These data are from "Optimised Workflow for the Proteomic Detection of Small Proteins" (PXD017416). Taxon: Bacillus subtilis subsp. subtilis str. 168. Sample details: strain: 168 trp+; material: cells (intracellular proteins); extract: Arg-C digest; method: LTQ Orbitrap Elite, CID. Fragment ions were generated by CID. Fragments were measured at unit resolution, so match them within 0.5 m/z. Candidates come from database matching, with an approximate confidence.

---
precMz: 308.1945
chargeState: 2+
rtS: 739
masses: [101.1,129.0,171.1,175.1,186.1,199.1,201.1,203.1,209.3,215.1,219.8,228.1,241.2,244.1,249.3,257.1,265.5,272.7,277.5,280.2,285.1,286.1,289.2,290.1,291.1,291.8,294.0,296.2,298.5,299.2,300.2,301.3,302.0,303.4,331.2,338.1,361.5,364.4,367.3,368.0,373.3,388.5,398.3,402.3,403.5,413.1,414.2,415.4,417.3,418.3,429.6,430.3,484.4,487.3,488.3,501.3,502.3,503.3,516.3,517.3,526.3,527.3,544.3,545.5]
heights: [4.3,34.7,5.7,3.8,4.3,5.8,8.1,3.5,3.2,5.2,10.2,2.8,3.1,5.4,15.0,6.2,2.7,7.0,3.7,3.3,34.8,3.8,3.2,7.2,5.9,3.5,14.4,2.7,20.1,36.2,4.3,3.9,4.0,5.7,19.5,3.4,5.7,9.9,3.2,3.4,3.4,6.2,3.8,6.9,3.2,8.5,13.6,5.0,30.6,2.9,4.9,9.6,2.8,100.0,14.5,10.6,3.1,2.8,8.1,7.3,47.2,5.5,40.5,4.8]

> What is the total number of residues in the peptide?
Residues: 7.

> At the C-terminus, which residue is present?
A, alanine.

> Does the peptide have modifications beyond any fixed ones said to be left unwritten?
No.

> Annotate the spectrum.
y2 at 203.1 | y3 at 331.2 | y4 at 430.3 | y5 at 487.3 | y6 at 544.3 | b2 at 129.0 | b3 at 186.1 | b4 at 285.1 | b5 at 413.1 | b6 at 526.3 | a2 at 101.1 | prec-18^2 at 299.2 | y5 13C at 488.3 | y6 13C at 545.5

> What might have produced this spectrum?
* AGGVKIA - 0.99